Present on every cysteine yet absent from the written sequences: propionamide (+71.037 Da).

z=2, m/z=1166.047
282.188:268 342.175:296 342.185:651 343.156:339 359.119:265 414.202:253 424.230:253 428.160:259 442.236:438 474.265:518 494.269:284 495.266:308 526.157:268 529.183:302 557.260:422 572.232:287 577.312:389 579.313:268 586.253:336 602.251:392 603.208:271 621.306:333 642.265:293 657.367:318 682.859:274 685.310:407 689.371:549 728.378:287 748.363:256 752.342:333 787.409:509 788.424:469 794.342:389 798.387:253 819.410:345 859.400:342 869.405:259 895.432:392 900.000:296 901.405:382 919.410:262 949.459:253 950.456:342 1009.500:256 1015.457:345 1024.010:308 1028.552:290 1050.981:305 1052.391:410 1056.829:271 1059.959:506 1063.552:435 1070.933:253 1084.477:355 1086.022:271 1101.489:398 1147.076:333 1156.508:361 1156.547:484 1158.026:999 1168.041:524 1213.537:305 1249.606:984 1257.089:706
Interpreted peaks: nothing assigned
Peptide: unassigned

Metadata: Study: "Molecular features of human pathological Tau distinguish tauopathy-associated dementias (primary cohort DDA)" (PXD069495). Species sampled: Homo sapiens. Conditions of this sample: material: cerebral cortex; clinical group: Alzheimer disease; extract: sarkosyl-insoluble fraction. Proteolytic enzyme: trypsin. The mass spectrometer used for acquisition was timsTOF Pro.